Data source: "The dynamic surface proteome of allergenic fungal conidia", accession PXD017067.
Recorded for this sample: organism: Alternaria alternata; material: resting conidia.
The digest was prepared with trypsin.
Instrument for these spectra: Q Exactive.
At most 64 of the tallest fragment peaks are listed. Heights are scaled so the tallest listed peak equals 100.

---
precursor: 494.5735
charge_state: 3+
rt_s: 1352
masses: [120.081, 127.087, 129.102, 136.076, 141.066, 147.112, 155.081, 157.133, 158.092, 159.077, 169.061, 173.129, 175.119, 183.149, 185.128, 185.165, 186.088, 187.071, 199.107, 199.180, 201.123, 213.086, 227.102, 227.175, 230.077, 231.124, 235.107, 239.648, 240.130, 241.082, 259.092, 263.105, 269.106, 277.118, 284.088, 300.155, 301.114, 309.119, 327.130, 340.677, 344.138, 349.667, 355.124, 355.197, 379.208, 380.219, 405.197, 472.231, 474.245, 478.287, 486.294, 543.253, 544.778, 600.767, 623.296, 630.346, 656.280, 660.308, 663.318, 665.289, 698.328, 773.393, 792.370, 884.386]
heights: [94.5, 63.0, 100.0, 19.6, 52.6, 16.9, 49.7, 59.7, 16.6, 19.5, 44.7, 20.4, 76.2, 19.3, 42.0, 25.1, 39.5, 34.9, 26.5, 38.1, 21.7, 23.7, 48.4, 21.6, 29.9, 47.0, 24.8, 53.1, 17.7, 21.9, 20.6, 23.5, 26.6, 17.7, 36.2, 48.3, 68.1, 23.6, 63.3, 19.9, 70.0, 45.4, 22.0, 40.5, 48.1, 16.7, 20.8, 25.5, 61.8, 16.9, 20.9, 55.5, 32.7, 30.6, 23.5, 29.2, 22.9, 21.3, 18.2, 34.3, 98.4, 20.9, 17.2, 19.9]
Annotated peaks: 344.138 y3; 472.231 y4; 698.328 y6; 349.667 y6++; 884.386 y8; 186.088 b2; 301.114 b3; 169.061 b2-NH3; 284.088 b3-NH3; 355.124 b4-NH3; 158.092 a2; 300.155 internal DAI; 355.197 internal PEK; 623.296 internal PEKHM
Plausible peptides:
1) ANDAILADPEKHMG (90%)
Calculated mass: 1480.6980 Da; Precursor mass error: +0.4 ppm; Matched intensity: 26%; Backbone bonds with an ion: 6 of 13; Observed mass: 1480.699 Da; Cleavage: one end was not made by the enzyme